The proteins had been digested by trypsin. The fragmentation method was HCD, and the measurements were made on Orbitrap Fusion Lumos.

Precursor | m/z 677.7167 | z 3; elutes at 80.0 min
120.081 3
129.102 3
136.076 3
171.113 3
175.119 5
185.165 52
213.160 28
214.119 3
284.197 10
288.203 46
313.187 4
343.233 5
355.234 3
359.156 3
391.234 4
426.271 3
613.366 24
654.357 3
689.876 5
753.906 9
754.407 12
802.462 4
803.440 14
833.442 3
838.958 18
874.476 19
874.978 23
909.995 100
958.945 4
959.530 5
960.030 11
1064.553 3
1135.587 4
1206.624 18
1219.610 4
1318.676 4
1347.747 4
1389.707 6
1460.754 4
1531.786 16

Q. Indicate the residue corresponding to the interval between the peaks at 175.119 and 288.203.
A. Between the peaks lies a gap of 113.084, matching leucine or isoleucine (L/I), for which the residue mass is 113.084.

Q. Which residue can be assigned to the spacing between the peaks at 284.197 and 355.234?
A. The gap equals 71.037 and corresponds to alanine (A), which has a residue mass of 71.037.

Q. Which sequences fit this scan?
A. LVAAAVQAFYLRDPIDLR - 99%

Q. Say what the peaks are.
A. 175.119 is y1; 288.203 is y2; 613.366 is y5; 654.357 is y10^2; 689.876 is y11^2; 753.906 is y12^2; 803.440 is y13^2; 838.958 is y14^2; 874.476 is y15^2; 909.995 is y16^2; 959.530 is y17^2; 213.160 is b2; 284.197 is b3; 355.234 is b4; 426.271 is b5; 185.165 is a2; 171.113 is int. VA; 214.119 is int. AAA; 313.187 is int. VAAA; 120.081 is immonium F; 136.076 is immonium Y; 754.407 is y12^2 13C; 874.978 is y15^2 13C; 960.030 is y17^2 13C

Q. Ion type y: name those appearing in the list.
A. y1, y2, y5, y10, y11, y12, y13, y14, y15, y16 and y17.

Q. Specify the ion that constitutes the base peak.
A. You are looking at y16^2 at m/z 909.995, which corresponds to the last 16 residues (AAAVQAFYLRDPIDLR), charge 2+.

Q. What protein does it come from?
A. Protein ecdysoneless homolog (ECD, O95905), residues 227 to 244.